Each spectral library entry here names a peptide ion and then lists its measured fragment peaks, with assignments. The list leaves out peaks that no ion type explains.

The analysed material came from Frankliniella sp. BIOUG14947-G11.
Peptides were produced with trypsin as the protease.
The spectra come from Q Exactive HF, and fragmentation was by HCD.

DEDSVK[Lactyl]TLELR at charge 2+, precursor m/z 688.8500
<pre>
175.119 17.0 = y(1)+
187.144 5.3 = int. TL-CO
203.066 5.4 = int. DS
215.139 14.0 = int. TL
217.082 30.8 = a(2)+
245.077 36.2 = b(2)+
288.202 12.3 = y(2)+
302.170 6.7 = int. K[Lactyl]T
342.092 6.7 = b(3)-H2O+
360.104 21.1 = b(3)+
417.245 17.0 = y(3)+
429.124 22.7 = b(4)-H2O+
447.135 15.5 = b(4)+
465.783 10.2 = y(7)++
528.194 15.3 = b(5)-H2O+
530.328 10.6 = y(4)+
631.377 56.7 = y(5)+
679.842 5.3 = precursor-H2O++
680.344 5.5 = precursor-H2O++ isotope
831.492 100.0 = y(6)+
930.557 18.9 = y(7)+
1017.595 25.5 = y(8)+
1114.608 6.0 = y(9)-H2O+
1132.616 28.4 = y(9)+
</pre>
Estimated probability: 90%

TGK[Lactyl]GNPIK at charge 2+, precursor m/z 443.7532
<pre>
129.102 97.3 = y(1)-H2O+
130.086 46.1 = y(1)-NH3+
131.082 20.4 = a(2)+
147.113 68.7 = y(1)+
159.076 30.0 = b(2)+
269.124 9.2 = int. GNP
357.249 55.5 = y(3)+
359.192 30.7 = b(3)+
364.718 29.8 = y(6)++
372.188 11.6 = int. K[Lactyl]GN
393.230 30.7 = y(7)++
512.244 10.3 = b(5)-H2O+
513.233 10.8 = b(5)-NH3+
528.314 100.0 = y(5)+
530.257 32.1 = b(5)+
728.429 59.2 = y(6)+
785.451 79.8 = y(7)+
</pre>
Estimated probability: 90%